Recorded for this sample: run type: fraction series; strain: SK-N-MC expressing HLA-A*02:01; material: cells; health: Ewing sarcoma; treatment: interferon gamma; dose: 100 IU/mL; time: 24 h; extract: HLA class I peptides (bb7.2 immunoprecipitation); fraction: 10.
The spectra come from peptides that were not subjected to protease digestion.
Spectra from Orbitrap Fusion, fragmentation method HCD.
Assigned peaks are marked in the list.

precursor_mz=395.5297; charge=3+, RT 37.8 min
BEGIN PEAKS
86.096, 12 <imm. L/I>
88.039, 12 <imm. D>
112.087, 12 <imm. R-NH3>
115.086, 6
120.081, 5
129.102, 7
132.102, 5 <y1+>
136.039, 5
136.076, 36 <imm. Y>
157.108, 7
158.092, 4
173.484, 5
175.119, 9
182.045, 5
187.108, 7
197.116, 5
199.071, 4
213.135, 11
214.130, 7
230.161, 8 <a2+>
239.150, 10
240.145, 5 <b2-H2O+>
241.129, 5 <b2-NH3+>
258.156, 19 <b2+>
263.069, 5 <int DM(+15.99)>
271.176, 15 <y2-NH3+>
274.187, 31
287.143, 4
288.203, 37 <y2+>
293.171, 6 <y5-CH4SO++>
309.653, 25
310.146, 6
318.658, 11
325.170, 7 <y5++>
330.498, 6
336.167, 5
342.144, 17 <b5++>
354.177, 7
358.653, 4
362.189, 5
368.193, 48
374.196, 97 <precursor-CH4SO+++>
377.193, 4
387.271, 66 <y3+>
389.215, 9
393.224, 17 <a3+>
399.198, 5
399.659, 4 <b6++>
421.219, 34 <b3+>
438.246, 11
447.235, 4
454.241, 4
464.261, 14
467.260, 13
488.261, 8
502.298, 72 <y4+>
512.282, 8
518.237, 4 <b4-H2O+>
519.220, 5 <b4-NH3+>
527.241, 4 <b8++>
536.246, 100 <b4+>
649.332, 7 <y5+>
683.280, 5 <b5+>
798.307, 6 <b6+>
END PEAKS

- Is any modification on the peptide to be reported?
  Yes, modified as follows: oxidation on M5.

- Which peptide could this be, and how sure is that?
  RTYDM(+15.99)DVRL
Conf.: near certain

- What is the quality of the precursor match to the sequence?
  A theoretical m/z of 395.5291 puts the error at +1.4 ppm.

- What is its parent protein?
  Gamma-tubulin complex component 6 (TUBGCP6, Q96RT7), residues 222 to 230.

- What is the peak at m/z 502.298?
  mz=502.298; ion=y4+; description=the last 4 residues (DVRL), charge 1+

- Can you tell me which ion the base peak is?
  m/z 536.246: b4+, the first 4 residues (RTYD), charge 1+.